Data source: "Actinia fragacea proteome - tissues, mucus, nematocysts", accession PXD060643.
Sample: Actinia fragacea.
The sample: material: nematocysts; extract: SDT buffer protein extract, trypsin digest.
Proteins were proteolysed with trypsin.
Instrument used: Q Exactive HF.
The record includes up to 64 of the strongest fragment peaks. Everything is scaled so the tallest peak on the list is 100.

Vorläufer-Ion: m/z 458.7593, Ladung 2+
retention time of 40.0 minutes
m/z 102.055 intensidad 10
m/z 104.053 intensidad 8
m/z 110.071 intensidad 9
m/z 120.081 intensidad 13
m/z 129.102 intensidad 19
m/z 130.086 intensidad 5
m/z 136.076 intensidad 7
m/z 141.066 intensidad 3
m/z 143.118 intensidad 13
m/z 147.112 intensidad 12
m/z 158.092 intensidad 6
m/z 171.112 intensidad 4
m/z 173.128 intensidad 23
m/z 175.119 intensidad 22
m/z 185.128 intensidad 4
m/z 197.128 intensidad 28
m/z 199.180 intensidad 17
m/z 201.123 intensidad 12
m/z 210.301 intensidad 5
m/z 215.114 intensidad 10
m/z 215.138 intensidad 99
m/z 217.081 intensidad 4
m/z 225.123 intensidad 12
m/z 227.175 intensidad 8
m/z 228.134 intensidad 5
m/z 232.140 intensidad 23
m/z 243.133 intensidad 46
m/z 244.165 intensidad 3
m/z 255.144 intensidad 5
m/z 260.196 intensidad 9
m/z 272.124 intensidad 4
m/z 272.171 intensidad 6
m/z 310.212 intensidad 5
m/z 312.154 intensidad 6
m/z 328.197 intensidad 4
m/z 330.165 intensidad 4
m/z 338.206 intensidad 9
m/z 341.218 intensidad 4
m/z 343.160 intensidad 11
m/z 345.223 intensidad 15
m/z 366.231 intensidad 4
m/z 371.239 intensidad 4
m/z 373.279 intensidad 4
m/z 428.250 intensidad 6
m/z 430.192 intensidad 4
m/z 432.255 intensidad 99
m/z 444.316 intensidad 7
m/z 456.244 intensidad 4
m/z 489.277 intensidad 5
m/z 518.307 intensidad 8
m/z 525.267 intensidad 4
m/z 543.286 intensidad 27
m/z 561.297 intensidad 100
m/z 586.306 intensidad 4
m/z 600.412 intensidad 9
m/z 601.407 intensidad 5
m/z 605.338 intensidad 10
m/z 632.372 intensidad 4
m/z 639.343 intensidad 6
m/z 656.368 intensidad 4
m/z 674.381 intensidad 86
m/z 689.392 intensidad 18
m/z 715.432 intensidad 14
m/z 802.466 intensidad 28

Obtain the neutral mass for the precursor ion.
The value is 915.504 Da, the product of (m/z − 1.00728) and 2.

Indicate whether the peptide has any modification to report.
No, there is none to report.

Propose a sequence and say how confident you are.
1. ELLESIGR [99%]

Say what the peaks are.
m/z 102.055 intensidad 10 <a1>
m/z 104.053 intensidad 8 <?>
m/z 110.071 intensidad 9 <?>
m/z 120.081 intensidad 13 <?>
m/z 129.102 intensidad 19 <?>
m/z 130.086 intensidad 5 <?>
m/z 136.076 intensidad 7 <?>
m/z 141.066 intensidad 3 <?>
m/z 143.118 intensidad 13 <int(IG-CO)>
m/z 147.112 intensidad 12 <?>
m/z 158.092 intensidad 6 <y1-NH3>
m/z 171.112 intensidad 4 <int(IG)>
m/z 173.128 intensidad 23 <?>
m/z 175.119 intensidad 22 <y1>
m/z 185.128 intensidad 4 <?>
m/z 197.128 intensidad 28 <?>
m/z 199.180 intensidad 17 <int(LL-CO)>
m/z 201.123 intensidad 12 <?>
m/z 210.301 intensidad 5 <?>
m/z 215.114 intensidad 10 <y2-NH3>
m/z 215.138 intensidad 99 <a2>
m/z 217.081 intensidad 4 <int(ES)>
m/z 225.123 intensidad 12 <b2-H2O>
m/z 227.175 intensidad 8 <int(LL)>
m/z 228.134 intensidad 5 <?>
m/z 232.140 intensidad 23 <y2>
m/z 243.133 intensidad 46 <b2>
m/z 244.165 intensidad 3 <?>
m/z 255.144 intensidad 5 <?>
m/z 260.196 intensidad 9 <?>
m/z 272.124 intensidad 4 <?>
m/z 272.171 intensidad 6 <?>
m/z 310.212 intensidad 5 <?>
m/z 312.154 intensidad 6 <int(LES-H2O)>
m/z 328.197 intensidad 4 <y3-NH3>
m/z 330.165 intensidad 4 <int(LES)>
m/z 338.206 intensidad 9 <b3-H2O>
m/z 341.218 intensidad 4 <?>
m/z 343.160 intensidad 11 <?>
m/z 345.223 intensidad 15 <y3>
m/z 366.231 intensidad 4 <?>
m/z 371.239 intensidad 4 <?>
m/z 373.279 intensidad 4 <?>
m/z 428.250 intensidad 6 <?>
m/z 430.192 intensidad 4 <?>
m/z 432.255 intensidad 99 <y4>
m/z 444.316 intensidad 7 <?>
m/z 456.244 intensidad 4 <?>
m/z 489.277 intensidad 5 <?>
m/z 518.307 intensidad 8 <?>
m/z 525.267 intensidad 4 <?>
m/z 543.286 intensidad 27 <y5-H2O>
m/z 561.297 intensidad 100 <y5>
m/z 586.306 intensidad 4 <?>
m/z 600.412 intensidad 9 <?>
m/z 601.407 intensidad 5 <?>
m/z 605.338 intensidad 10 <?>
m/z 632.372 intensidad 4 <?>
m/z 639.343 intensidad 6 <?>
m/z 656.368 intensidad 4 <y6-H2O>
m/z 674.381 intensidad 86 <y6>
m/z 689.392 intensidad 18 <?>
m/z 715.432 intensidad 14 <?>
m/z 802.466 intensidad 28 <?>
Probably mixed in: LSDGVAILK/2 at m/z 458.28, with 147.112 = y1; 201.123 = b2; 260.196 = y2; 373.279 = y3; 444.316 = y4; 715.432 = y7; 802.466 = y8